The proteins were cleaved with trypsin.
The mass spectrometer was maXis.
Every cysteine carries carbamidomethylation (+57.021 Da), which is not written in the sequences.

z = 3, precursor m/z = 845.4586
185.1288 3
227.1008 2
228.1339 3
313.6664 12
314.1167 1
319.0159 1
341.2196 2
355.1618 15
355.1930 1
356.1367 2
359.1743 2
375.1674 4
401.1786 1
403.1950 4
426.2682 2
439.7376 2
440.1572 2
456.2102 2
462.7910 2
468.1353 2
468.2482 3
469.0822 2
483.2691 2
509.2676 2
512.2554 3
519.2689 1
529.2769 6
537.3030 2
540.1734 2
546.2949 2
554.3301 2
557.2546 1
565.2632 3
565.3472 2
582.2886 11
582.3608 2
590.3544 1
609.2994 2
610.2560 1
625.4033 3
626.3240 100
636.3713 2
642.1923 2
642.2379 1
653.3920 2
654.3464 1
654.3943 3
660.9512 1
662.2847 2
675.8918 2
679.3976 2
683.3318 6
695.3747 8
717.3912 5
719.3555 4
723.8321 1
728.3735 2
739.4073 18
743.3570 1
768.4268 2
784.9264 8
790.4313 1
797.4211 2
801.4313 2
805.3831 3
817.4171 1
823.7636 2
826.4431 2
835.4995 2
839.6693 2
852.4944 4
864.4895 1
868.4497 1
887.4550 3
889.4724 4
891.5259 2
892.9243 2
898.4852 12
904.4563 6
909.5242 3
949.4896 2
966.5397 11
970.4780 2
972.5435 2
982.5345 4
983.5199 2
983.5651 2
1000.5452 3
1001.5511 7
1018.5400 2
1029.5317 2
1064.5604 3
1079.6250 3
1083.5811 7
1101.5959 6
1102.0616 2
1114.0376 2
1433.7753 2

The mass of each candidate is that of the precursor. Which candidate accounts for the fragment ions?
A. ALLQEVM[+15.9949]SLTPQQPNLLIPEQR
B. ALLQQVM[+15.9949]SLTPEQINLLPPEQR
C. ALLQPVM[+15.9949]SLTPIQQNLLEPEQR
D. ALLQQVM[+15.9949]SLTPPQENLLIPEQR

It is B, ALLQQVM[+15.9949]SLTPEQINLLPPEQR. Matched b and y fragment ions: 7 for A, 16 for B, 3 for C and 10 for D.

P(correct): 99%
Interpreted peaks: 626.32 [y(5)]; 739.41 [y(6)]; 355.16 [int. PEQ]; 313.67 [y(5)(2+)]; 966.54 [y(8)]; 582.29 [int. PEQIN]; 695.37 [int. PEQINL]; 1083.58 [b(10)-H2O]; 1101.60 [b(10)]; 529.28 [y(4)]; 717.39 [y(12)(2+)]; 375.17 [int. QVM[+15.9949]]; 852.49 [y(7)]; 982.53 [b(9)-H2O]; 512.26 [y(4)-NH3]; 228.13 [int. QV]; 1000.55 [b(9)]; 1079.63 [y(9)]; 185.13 [b(2)]; 625.40 [a(6)]; 468.25 [int. PEQI]; 887.46 [b(8)]; 653.39 [b(6)]; 341.22 [int. INL]; 537.30 [b(5)-NH3]; 554.33 [b(5)]; 1433.78 [y(12)]; 227.10 [int. PE]; 426.27 [b(4)]; 456.21 [int. TPEQ]; 636.37 [b(6)-NH3]; 983.52 [b(9)-NH3]; 609.30 [y(5)-NH3]